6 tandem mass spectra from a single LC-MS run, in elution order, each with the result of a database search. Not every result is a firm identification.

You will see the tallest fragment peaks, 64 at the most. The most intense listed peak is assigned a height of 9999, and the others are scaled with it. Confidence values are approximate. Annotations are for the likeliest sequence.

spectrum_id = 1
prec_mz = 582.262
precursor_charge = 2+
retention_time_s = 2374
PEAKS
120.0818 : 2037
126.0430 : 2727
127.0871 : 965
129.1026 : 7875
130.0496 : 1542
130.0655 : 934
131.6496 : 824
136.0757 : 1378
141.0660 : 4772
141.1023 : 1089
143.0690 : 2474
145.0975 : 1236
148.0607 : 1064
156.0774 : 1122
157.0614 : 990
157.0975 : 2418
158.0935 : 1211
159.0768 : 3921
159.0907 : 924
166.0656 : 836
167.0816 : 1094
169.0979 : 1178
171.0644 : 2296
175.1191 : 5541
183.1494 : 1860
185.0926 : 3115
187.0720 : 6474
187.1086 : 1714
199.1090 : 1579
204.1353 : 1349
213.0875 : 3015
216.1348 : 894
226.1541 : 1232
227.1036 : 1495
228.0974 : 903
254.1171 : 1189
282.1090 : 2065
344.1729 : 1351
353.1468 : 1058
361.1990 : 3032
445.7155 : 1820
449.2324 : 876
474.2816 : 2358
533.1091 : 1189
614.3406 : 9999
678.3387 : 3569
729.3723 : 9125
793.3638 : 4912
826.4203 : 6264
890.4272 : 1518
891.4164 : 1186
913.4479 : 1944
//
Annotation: y1 (175.1191), y2 (361.1990), y3 (474.2816), y5 (678.3387), y6 (793.3638), y7 (890.4272), y7^2 (445.7155), b2 (187.0720), y1-17 (158.0935), y2-17 (344.1729), y5-64 (614.3406), y6-64 (729.3723), y7-64 (826.4203), y8-64 (913.4479), b4-18 (353.1468), a2 (159.0768), immonium W (159.0907)
Ranked matches:
1) ADSPDGM[Oxidation]IWR, 0.99

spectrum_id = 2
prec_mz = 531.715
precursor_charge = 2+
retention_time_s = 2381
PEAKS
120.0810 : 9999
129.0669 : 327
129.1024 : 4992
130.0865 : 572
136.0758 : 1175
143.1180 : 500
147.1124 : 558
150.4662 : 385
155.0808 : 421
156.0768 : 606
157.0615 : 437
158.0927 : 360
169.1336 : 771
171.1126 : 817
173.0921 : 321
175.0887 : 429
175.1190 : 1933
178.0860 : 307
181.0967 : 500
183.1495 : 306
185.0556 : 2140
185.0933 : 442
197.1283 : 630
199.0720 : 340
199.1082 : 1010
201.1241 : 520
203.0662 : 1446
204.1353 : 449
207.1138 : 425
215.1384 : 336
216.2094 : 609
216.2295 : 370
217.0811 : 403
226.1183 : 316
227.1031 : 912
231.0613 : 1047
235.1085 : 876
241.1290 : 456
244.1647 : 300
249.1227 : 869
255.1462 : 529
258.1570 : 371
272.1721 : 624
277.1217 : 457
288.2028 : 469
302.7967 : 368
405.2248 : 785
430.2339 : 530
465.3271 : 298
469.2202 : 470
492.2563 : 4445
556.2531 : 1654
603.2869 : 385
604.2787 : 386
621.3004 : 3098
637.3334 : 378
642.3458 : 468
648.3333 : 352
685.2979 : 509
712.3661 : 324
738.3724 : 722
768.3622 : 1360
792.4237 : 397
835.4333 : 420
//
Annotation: y1 (175.1190), y3 (469.2202), y4 (556.2531), y5 (685.2979), b2 (231.0613), y1-17 (158.0927), y2-64 (258.1570), y3-64 (405.2248), y4-64 (492.2563), y5-64 (621.3004), y6-64 (768.3622), a2 (203.0662), immonium F (120.0810)
Ranked matches:
1) DDFESFM[Oxidation]R, 0.75

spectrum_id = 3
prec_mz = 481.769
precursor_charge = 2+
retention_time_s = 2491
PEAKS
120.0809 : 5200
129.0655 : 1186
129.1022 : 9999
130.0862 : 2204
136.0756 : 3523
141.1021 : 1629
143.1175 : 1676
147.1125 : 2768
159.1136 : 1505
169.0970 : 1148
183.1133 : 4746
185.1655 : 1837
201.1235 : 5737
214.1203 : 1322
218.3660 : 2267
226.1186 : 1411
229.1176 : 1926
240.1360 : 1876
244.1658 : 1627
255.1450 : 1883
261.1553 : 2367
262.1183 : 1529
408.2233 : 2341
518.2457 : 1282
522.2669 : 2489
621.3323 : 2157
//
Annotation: y1 (147.1125), y2 (261.1553), y3 (408.2233), y4 (522.2669), y5 (621.3323), b2 (229.1176), y1-18 (129.1022), y1-17 (130.0862), a2 (201.1235), internal VN (214.1203), internal NF (262.1183), immonium F (120.0809)
Ranked matches:
1) EVIVNFNK, 0.99

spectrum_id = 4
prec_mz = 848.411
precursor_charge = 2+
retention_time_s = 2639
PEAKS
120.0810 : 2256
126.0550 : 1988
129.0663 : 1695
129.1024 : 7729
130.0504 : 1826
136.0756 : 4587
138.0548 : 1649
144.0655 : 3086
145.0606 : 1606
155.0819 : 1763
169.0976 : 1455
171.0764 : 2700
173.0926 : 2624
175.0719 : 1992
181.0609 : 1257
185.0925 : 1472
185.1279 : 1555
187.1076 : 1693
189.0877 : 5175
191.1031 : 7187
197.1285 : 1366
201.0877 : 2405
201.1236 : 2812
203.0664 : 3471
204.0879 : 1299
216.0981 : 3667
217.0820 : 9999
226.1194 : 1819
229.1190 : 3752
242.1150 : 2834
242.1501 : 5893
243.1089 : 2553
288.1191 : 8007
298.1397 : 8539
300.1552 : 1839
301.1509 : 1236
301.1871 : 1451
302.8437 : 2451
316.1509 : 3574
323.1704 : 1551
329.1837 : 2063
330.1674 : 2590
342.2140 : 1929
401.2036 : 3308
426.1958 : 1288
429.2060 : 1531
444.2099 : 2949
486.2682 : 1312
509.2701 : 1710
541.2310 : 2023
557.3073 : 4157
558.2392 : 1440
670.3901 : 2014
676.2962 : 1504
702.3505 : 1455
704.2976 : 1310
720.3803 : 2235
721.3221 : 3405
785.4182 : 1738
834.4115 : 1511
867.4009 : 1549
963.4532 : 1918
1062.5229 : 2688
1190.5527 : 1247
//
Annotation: y2 (191.1031), b2 (203.0664), b3 (316.1509), b4 (444.2099), b6 (721.3221), b9 (963.4532), b10 (1062.5229), y2-18 (173.0926), y3-18 (288.1191), y4-18 (401.2036), b3-18 (298.1397), b4-18 (426.1958), b5-17 (541.2310), a2 (175.0719), internal SGA (216.0981), internal GAL (242.1501), internal ALD (300.1552), internal GGVS (301.1509), internal SLQ (329.1837), internal LDT (330.1674), internal KGGV (342.2140), immonium Y (136.0756)
Ranked matches:
1) DSLQNYKGGVSGALDTA, 0.90

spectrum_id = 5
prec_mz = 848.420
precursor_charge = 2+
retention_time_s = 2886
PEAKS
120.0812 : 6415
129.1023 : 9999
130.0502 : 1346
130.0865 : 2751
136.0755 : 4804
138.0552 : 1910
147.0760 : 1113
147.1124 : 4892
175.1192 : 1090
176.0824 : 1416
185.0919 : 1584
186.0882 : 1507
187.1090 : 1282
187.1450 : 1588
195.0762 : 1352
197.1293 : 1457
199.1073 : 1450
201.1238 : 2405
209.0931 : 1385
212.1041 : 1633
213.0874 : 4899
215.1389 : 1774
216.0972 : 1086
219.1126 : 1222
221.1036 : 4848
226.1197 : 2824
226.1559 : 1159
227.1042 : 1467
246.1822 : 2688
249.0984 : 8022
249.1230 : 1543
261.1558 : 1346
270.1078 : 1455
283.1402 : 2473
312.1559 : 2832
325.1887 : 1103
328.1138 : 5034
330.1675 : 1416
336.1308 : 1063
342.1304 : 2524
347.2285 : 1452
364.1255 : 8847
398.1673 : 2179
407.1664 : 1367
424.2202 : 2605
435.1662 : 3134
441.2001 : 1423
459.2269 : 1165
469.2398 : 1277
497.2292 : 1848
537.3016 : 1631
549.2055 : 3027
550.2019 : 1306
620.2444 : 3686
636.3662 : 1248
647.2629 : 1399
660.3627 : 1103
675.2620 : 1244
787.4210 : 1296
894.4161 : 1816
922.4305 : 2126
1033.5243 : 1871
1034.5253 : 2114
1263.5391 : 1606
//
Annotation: y1 (147.1124), y3 (261.1558), y4 (424.2202), y5 (537.3016), y6 (636.3662), y10 (1033.5243), b3 (330.1675), y1-18 (129.1023), y1-17 (130.0865), y2-17 (187.1090), b2-18 (213.0874), b3-18 (312.1559), b4-18 (459.2269), internal PGD (270.1078), internal ANP (283.1402), internal PGDQ (398.1673), immonium F (120.0812), immonium Y (136.0755), y10 13C (1034.5253)
Ranked matches:
1) ETVFANPGDQVIYGGK at M+1, 0.70
2) ETVFAN[Deamidated]PGDQVIYGGK, 0.10

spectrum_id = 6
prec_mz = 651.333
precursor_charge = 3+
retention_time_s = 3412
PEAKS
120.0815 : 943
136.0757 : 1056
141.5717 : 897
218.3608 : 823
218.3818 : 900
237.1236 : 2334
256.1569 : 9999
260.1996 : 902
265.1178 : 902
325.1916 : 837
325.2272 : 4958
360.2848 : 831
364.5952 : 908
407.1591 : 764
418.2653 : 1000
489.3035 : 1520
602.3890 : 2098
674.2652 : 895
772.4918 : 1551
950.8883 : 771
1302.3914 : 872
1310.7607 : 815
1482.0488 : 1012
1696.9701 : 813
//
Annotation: y2 (260.1996), y4 (418.2653), y5 (489.3035), y6 (602.3890), y8 (772.4918), b2 (265.1178), a2 (237.1236), internal YAGD (407.1591), immonium Y (136.0757)
Ranked matches:
1) TYAGDVTDIDEGILAGTLK, 0.90

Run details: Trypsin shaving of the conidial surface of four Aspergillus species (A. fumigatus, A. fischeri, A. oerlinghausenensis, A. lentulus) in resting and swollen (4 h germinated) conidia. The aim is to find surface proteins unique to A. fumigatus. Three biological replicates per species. Sample conditions: material: conidial surface peptides (trypsin shaving); medium: potato dextrose agar. Cleavage enzyme: trypsin. Note that the instrument was Q Exactive HF.